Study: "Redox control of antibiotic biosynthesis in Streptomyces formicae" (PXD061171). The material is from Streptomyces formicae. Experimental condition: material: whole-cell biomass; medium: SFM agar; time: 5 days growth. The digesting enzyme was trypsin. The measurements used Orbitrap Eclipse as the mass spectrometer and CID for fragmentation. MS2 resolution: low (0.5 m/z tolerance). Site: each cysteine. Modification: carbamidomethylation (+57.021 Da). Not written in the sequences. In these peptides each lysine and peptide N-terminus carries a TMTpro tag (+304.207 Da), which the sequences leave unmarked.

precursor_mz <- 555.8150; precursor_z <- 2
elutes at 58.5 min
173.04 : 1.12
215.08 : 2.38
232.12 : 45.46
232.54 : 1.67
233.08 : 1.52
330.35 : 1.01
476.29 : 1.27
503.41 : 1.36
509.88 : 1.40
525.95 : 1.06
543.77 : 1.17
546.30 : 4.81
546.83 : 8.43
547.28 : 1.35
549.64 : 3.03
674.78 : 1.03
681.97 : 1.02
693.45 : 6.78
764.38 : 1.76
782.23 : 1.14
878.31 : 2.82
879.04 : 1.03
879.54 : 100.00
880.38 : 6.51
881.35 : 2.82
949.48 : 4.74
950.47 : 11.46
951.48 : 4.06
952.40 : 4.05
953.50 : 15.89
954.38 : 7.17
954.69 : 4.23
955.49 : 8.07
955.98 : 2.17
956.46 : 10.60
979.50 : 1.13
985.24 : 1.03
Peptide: GALFADGR
Reliability: high, 98%
Modified residues: only the fixed ones
Formula: C43[13C]7H80N12[15N]2O14
Error: +0.0 ppm
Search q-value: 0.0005
From protein: Phosphoenolpyruvate carboxylase (ppc, A0A291Q9V6)
Species: Streptomyces formicae
Measured neutral mass: 1109.615 Da
Assignments: 232.12 -> y2; 546.30 -> b3; 693.45 -> b4; 879.54 -> b6; 215.08 -> y2-17; 546.83 -> precursor-18(2+); 880.38 -> b6+i